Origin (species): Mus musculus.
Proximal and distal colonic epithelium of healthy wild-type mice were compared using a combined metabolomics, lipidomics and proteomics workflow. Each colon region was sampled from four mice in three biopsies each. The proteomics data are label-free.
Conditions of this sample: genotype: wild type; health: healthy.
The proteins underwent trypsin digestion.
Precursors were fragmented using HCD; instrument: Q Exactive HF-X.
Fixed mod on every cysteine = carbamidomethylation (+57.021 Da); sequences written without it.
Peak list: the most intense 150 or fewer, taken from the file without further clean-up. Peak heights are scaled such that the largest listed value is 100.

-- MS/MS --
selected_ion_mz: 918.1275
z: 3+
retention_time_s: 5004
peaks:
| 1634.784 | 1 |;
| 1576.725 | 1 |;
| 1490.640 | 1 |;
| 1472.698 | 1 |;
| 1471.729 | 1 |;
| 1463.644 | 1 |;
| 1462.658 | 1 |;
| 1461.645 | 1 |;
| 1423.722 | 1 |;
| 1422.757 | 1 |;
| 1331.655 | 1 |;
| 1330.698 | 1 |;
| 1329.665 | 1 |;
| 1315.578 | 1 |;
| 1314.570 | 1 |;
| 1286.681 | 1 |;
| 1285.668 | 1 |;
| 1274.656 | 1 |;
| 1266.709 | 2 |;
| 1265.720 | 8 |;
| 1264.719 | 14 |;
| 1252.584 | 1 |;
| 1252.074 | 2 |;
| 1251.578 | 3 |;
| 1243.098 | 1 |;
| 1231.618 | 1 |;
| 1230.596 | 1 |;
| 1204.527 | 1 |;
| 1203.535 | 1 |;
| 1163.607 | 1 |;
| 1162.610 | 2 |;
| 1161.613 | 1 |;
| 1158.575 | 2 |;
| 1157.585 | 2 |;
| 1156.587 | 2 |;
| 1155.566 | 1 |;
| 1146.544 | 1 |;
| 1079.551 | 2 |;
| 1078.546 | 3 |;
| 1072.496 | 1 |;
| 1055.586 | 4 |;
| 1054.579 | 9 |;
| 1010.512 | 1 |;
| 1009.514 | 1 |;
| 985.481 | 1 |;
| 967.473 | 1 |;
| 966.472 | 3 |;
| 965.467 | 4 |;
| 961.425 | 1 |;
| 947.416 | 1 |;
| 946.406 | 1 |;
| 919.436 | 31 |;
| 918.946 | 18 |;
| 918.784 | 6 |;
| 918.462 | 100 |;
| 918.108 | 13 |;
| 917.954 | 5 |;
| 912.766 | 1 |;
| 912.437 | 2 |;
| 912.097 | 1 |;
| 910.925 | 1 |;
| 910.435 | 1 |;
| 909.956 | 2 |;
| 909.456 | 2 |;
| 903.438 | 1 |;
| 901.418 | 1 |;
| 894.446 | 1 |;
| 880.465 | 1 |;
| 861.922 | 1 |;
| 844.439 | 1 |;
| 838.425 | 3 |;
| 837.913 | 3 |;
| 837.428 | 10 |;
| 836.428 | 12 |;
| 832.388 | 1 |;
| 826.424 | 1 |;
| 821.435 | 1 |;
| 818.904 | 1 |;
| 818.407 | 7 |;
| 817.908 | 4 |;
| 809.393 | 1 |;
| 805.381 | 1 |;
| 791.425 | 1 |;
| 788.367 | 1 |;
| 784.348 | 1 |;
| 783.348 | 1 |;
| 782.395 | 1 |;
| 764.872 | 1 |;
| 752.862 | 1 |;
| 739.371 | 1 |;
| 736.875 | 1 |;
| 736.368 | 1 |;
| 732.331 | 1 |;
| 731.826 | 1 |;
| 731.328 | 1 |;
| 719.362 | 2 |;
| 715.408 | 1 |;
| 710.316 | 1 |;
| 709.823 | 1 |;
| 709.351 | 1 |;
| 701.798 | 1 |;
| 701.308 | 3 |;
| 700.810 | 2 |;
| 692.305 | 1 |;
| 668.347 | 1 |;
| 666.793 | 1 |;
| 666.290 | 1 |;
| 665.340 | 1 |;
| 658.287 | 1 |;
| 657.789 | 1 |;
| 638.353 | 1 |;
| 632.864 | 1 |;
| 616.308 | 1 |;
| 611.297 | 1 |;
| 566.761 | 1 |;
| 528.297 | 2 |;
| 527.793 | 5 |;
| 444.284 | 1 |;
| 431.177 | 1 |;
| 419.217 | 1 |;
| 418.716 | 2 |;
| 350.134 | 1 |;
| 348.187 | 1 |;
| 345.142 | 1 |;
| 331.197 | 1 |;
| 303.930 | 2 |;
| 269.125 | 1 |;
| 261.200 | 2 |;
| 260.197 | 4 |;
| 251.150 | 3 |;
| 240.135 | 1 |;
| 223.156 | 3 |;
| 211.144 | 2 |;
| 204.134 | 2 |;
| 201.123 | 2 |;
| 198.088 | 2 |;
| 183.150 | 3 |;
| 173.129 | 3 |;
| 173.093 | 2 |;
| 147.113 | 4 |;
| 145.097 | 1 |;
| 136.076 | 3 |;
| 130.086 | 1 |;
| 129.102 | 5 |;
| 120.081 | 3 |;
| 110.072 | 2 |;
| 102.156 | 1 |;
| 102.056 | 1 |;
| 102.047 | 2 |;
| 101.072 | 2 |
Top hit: LGPGGLDDRYSVVSEQLEPAAASTYR picked at isotope +1, tentative, 45% or LGPGGLDDRYSVVSEQ(deam)LEPAAASTYR, doubtful, 5%
Observed mass: 2751.361 Da (M+1 peak)
Annotation, assuming the first: y8 = 836.428; y8 isotope = 837.428; y8-H2O = 818.407; y9 = 965.467; y8 2nd isotope = 838.425; y9 isotope = 966.472; Imm-Y = 136.076; y10 = 1078.546; precursor-NH3 3+ isotope = 912.437; y10 isotope = 1079.551; y8 2+ = 418.716; Imm-Q = 101.072; y14-NH3 2+ = 752.862; Imm-E = 102.056; y8 2+ isotope = 419.217; y6 = 668.347; precursor-NH3 3+ 2nd isotope = 912.766; b13 = 1329.665; y7 = 739.371; precursor-NH3 3+ = 912.097; b15-NH3 2+ = 764.872; y9 2nd isotope = 967.473; b12 = 1230.596; b13 2+ = 665.340